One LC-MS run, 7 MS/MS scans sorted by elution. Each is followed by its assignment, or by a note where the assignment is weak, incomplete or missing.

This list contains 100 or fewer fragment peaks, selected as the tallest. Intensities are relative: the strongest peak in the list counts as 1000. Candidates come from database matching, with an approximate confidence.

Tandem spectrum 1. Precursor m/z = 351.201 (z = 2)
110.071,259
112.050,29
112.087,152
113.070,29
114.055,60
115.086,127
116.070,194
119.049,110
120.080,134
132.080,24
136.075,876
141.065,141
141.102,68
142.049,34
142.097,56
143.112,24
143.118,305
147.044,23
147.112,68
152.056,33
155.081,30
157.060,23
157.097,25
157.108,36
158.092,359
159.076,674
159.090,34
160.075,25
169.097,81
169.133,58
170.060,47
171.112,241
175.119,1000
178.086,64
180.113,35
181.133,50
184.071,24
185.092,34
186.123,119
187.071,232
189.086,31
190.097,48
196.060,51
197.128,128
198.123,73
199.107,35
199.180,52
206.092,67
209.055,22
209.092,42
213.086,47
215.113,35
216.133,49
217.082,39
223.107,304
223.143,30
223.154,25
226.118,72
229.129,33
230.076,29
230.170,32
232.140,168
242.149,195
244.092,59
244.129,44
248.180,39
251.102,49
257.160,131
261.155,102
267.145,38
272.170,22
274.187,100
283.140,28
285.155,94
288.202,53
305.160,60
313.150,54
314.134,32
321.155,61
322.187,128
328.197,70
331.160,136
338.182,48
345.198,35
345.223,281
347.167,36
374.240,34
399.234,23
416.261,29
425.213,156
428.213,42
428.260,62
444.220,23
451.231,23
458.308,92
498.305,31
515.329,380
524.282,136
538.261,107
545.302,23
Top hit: (ac)-SGGLGLR - moderate, 65%
Measured neutral mass: 700.387 Da
Labelled peaks:
112.087  imm R-NH3
157.108  y1-H2O
158.092  y1-NH3
159.076  a2
175.119  y1
187.071  b2
244.092  b3
285.155  GGLG internal
288.202  y2
328.197  y3-NH3
345.223  y3
458.308  y4
498.305  y5-NH3
515.329  y5

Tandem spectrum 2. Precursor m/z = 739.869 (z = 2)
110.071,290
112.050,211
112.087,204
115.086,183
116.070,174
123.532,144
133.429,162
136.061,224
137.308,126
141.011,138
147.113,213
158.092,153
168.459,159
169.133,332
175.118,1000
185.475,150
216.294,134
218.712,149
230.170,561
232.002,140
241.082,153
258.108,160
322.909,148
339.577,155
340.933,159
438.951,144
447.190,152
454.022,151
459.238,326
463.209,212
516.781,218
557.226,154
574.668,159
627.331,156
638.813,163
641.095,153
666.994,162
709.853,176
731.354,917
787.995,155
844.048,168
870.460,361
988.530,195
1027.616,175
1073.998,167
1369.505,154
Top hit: unknown
Measured neutral mass: 1477.723 Da

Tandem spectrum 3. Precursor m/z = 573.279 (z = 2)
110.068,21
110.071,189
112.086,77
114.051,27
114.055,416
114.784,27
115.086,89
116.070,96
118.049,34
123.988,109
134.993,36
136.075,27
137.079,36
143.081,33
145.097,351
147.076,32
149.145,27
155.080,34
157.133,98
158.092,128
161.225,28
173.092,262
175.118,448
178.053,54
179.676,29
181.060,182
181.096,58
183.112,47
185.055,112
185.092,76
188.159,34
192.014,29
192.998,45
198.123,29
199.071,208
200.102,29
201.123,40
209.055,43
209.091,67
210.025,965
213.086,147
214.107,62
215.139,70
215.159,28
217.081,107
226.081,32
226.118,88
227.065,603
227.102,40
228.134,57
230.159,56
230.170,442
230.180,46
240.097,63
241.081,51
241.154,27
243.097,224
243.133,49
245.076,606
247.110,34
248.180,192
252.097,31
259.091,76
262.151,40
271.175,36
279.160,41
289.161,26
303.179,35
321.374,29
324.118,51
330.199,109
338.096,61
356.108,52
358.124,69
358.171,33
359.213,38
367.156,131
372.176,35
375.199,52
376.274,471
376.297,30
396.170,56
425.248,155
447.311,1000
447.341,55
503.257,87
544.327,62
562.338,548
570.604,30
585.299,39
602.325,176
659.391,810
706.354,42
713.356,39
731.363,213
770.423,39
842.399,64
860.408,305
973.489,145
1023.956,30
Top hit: (ac)-AEDEPDAK(tmt) - high, 85%
Explained intensity: 32%
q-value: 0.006
Taxon: Homo sapiens
Measured neutral mass: 1144.543 Da
Labelled peaks:
114.055  b1
230.170  whole tag
243.097  b2
330.199  y4²⁺
358.124  b3
376.274  y1
447.311  y2
544.327  y3-H2O
562.338  y3
659.391  y4
770.423  y5-H2O

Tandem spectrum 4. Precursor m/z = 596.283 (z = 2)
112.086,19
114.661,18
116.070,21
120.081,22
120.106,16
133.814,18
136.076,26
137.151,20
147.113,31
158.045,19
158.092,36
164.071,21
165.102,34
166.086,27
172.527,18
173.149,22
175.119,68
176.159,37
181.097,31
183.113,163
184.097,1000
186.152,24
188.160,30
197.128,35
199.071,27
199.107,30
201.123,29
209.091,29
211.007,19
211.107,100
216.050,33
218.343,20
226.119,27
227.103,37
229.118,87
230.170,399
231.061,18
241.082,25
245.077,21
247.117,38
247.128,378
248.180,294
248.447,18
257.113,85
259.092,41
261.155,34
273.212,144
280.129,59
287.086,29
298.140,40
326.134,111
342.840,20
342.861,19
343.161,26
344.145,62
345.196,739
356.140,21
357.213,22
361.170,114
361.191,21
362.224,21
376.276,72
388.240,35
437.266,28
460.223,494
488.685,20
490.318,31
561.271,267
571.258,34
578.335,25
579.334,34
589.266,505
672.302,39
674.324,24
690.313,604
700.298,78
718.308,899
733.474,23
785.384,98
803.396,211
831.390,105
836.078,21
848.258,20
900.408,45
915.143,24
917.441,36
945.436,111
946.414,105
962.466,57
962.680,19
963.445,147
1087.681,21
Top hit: no confident match
Measured neutral mass: 1190.551 Da

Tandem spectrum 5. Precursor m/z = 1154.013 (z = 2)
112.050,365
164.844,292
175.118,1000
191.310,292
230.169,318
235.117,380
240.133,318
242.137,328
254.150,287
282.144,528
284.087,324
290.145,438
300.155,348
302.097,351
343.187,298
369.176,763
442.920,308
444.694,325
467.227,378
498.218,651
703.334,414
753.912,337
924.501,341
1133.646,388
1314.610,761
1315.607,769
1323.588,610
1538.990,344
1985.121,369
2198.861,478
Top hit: unknown
Measured neutral mass: 2306.011 Da

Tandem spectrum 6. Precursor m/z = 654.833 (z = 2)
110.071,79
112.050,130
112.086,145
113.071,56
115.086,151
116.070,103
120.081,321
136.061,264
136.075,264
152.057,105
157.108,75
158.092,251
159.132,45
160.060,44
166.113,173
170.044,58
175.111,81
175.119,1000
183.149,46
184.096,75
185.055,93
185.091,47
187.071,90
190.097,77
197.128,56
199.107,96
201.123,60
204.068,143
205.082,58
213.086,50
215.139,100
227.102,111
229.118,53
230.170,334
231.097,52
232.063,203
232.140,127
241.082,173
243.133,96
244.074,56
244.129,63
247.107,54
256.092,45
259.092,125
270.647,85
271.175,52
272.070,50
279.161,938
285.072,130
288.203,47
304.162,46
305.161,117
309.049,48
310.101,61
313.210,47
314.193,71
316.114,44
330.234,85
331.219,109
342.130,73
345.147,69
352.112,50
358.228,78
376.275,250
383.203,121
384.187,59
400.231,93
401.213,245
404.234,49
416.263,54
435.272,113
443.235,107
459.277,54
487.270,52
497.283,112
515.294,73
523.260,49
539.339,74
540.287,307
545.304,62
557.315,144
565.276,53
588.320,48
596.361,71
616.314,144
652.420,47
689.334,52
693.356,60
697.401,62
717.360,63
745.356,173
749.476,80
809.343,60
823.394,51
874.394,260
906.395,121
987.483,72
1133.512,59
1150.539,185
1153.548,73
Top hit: (tmt)-QEEEELFR - high, 85%
Explained intensity: 29%
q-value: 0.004
Taxon: Homo sapiens
Measured neutral mass: 1307.651 Da
Labelled peaks:
112.086  imm R-NH3
120.081  imm F
157.108  y1-H2O
158.092  y1-NH3
175.119  y1
230.170  whole tag
305.161  y2-NH3
330.234  a1
358.228  b1
435.272  y3
459.277  a2
487.270  b2
588.320  a3
616.314  b3
693.356  y5
717.360  a4
745.356  b4
874.394  b5
987.483  b6

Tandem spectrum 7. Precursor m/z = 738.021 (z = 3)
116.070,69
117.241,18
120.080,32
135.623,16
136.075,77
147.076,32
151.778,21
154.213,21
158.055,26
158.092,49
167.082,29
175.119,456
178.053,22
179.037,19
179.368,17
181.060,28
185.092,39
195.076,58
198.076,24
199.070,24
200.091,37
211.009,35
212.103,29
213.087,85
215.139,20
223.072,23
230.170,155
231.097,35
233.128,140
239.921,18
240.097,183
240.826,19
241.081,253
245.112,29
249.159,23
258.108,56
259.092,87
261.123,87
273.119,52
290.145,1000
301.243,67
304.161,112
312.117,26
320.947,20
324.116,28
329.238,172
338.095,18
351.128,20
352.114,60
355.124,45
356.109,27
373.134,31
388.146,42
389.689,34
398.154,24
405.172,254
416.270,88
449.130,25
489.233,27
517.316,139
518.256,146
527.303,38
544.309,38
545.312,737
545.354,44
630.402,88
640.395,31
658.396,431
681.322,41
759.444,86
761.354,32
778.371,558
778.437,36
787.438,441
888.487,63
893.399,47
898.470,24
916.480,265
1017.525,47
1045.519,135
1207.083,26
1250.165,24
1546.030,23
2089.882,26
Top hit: none found
Measured neutral mass: 2211.041 Da

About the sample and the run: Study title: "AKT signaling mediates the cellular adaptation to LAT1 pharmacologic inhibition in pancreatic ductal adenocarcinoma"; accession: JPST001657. Taxonomy: Homo sapiens. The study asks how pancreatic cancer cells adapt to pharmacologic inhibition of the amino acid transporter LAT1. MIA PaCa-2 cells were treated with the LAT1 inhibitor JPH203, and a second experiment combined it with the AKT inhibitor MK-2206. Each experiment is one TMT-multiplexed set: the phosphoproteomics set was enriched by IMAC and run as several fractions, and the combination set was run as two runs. Recorded for this sample: strain: MIA PaCa-2; material: cells. The proteins underwent trypsin digestion. Acquisition was done on Q Exactive.